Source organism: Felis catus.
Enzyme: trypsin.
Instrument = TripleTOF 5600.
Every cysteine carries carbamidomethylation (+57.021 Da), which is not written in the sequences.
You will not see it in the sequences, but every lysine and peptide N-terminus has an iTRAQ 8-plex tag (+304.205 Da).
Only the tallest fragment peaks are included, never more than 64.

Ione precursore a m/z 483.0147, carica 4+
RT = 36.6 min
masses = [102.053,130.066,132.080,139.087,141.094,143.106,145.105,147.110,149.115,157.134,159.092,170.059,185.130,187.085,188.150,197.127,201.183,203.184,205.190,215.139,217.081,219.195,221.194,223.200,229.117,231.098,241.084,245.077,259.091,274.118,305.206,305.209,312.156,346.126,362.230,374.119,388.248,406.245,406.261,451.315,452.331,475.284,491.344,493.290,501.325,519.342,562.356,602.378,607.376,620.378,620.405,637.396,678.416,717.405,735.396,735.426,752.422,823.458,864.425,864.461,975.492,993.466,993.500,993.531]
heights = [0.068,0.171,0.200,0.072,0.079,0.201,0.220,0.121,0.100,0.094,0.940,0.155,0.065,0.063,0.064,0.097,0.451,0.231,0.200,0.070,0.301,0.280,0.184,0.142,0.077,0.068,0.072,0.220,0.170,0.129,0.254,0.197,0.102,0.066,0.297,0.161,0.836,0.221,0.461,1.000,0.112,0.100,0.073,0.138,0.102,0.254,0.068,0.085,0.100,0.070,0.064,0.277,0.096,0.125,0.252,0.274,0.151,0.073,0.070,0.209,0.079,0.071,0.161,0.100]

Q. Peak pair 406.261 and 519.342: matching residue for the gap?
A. Spacing 113.081 -> leucine or isoleucine (L/I), residue mass 113.084.

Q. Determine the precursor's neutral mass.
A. Neutral mass: 1928.030 Da; formula: (m/z − 1.00728) × 4.

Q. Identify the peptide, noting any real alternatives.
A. TLTDEELADWK [0.99]

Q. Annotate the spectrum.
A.
y1 451.315
immonium W 159.092
b1 406.261
y2 637.396
b2 519.342
y3-NH3 735.396
b5 864.461
intact tag 305.209
b6 993.500
internal DEE 374.119
y3 752.422
b4-H2O 717.405
b3-H2O 602.378
b6-H2O 975.492
a2 491.344
y4 823.458
immonium E 102.053
internal TDE 346.126

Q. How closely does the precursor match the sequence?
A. We calculate m/z 483.0161, so the error is -2.9 ppm.

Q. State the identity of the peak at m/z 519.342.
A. The m/z 519.342 peak is b2, meaning the first 2 residues (TL), charge 1+.

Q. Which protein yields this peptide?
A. Signal transducer and activator of transcription (STAT3, A0ABI7ZCK2), residues 234 to 244.